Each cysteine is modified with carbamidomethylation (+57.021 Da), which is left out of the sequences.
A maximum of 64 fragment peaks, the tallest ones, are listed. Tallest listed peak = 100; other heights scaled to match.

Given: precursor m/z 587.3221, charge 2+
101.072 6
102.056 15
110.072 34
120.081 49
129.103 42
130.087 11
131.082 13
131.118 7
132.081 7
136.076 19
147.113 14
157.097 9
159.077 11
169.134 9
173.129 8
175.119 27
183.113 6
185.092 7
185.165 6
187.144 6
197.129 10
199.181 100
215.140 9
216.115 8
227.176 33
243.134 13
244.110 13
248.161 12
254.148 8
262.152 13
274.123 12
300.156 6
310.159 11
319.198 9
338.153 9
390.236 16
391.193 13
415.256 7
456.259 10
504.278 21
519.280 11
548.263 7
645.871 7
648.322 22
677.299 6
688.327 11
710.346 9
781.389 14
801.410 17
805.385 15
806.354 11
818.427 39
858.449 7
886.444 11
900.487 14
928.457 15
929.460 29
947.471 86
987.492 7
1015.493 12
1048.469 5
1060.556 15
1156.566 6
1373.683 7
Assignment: IIEGIEEAATK
Est. probability: 99%
PTMs: none
Chemical formula: C51H88N12O19
Calculated monoisotopic mass: 1172.6289 Da
Explained intensity: 47%
Organism: Trypanosoma brucei
Residues the ladder does not order: G4-I5
Peak annotations: imm. E = 102.056; y1-18 = 129.103; y1-17 = 130.087; y1 = 147.113; a2 = 199.181; int IE-28 = 215.140; b2 = 227.176; int IE = 243.134; y2 = 248.161; int IEG = 300.156; y3 = 319.198; y4 = 390.236; y5 = 519.280; y6 = 648.322; y8 = 818.427; y9-18 = 929.460; y9 = 947.471; y10 = 1060.556

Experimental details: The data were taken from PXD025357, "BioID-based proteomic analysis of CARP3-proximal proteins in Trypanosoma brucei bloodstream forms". Sampled organism(s): Trypanosoma brucei. Digest: trypsin. Source instrument: Q Exactive. Fragments with a clear isotope pattern were recalculated as singly charged ions.